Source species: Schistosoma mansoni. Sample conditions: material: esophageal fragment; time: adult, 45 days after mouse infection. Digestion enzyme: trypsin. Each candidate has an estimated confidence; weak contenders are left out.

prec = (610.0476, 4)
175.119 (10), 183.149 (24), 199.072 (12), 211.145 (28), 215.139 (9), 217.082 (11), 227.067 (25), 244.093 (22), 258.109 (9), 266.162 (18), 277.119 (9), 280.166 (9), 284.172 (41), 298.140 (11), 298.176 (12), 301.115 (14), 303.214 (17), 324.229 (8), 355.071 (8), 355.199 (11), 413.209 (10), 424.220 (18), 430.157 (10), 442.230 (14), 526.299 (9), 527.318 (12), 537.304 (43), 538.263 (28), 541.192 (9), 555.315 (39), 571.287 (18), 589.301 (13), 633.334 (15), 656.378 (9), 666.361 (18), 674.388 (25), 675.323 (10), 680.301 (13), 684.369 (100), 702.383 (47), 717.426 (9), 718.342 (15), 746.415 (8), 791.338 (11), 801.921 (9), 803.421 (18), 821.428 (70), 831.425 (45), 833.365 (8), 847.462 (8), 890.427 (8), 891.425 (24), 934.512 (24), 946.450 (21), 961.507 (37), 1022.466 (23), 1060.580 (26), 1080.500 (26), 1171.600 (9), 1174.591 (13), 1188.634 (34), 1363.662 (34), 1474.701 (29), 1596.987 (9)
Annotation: 284.172 = y2, 526.299 = y4, 684.369 = y6, 821.428 = y7, 934.512 = y8, 1363.662 = y12, 211.145 = b2, 324.229 = b3, 555.315 = b6, 702.383 = b7, 831.425 = b8, 946.450 = b9, 266.162 = y2-H2O, 666.361 = y6-H2O, 803.421 = y7-H2O, 1174.591 = y10-NH3, 1474.701 = y13-NH3, 537.304 = b6-H2O, 183.149 = a2, 527.318 = a6, 674.388 = a7, 215.139 = int TL, 244.093 = int DQ, 258.109 = int QE, 277.119 = int FE, 280.166 = int PLS-H2O, 298.176 = int PLS, 301.115 = int DQG, 355.199 = int PLSG, 430.157 = int EDQG, 442.230 = int PLSGS, 589.301 = int PLSGSF
Call: IPLSGSFEDQGDQELHGTLEHK (95%)
PTMs: none
Elemental formula: C105H161N29O38
Share of listed intensity explained: 62%
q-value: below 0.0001
Protein match: Protein YIPF (A0A5K4EZY3)
Protein positions: 11-32
Species: Schistosoma mansoni
Observed mass: 2436.161 Da
Probably co-isolated: VSELTIQVNTLTNDKR, 3+, precursor 611.00. Ions: 175.119 = y1, 303.214 = y2, 633.334 = y5, 746.415 = y6, 847.462 = y7, 961.507 = y8, 1060.580 = y9, 1188.634 = y10